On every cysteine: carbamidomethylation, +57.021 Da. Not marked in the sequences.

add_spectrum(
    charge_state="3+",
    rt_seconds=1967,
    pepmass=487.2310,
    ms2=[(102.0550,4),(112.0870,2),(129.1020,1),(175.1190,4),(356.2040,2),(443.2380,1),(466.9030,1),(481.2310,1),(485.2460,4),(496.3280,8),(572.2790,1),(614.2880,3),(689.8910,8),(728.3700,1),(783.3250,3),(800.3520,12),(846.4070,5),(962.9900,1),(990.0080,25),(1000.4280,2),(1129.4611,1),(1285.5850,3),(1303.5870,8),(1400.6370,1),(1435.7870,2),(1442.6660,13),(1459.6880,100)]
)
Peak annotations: 175.1190 y1, 846.4070 y7, 1303.5870 y11, 356.2040 b3, 485.2460 b4, 614.2880 b5, 800.3520 b7, 1000.4280 b9, 1285.5850 b11, 443.2380 y3-NH3, 572.2790 y4-NH3, 783.3250 b7-NH3, 481.2310 p-H2O+++, 1459.6880 p, 102.0550 Imm-E, 112.0870 Imm-R-NH3
Peptide candidates:
#1 RAQEEADAEERR	90%
Calculated mass: 1458.6811 Da; Matched intensity: 71%; Bonds covered: 7 of 11; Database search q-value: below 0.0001; Taxon: Rattus norvegicus; Order not shown by the fragments: A2-Q3, A6-D7, A8-E9, E10-R11

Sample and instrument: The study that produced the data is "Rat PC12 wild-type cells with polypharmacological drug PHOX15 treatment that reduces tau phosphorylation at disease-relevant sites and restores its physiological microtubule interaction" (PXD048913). Sample organism: Rattus norvegicus. The study tests whether the 2-phenyloxazole compound PHOX15, which inhibits tau aggregation and the tau kinases GSK3β and Cdk5, changes protein levels and phosphorylation in neuronal cells. Neuronally differentiated rat PC12 cells were treated with PHOX15 or DMSO carrier and analysed by label-free proteomics and TiO2-enriched phosphoproteomics. Proteolytic enzyme: trypsin. Instrument = Q Exactive.